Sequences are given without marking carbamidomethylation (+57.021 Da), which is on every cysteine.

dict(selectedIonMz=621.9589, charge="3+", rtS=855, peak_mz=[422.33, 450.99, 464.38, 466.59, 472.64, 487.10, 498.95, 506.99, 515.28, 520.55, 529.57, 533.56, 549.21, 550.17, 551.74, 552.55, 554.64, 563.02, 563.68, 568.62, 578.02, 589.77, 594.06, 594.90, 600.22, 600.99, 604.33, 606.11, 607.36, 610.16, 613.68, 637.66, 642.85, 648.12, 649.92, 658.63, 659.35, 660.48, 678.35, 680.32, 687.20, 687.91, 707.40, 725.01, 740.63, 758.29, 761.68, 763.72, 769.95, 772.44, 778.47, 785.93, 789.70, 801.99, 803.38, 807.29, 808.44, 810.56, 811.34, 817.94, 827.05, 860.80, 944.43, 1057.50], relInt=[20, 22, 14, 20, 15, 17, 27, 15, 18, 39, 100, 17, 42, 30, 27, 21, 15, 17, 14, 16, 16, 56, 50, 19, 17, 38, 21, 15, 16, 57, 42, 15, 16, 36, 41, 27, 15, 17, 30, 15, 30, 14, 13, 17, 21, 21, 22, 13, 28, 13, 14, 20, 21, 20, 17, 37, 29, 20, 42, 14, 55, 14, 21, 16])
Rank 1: KLM(+15.99)HMADTIEEGTM(+15.99)PK
Assignment confidence: 60%
Could also be: KLMHM(+15.99)ADTIEEGTM(+15.99)PK [35%]
Peak labels (top candidate):
422.33: b7²⁺
472.64: b8²⁺
529.57: b9²⁺
549.21: y5
594.06: b10²⁺
604.33: y11²⁺
678.35: y6
807.29: y7
811.34: b14²⁺
944.43: b8
1057.50: b9

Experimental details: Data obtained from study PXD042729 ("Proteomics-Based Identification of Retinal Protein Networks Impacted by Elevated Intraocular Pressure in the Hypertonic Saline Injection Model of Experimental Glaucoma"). Taxonomy: Rattus norvegicus. The sample: strain: Brown Norway; material: retina; health: ocular hypertension; treatment: hypertonic saline episcleral vein injection; time: 3 weeks after ocular hypertension. The enzyme used for digestion was trypsin. Which instrument? LTQ Orbitrap Velos. Expect fragment mass errors of up to 0.5 m/z.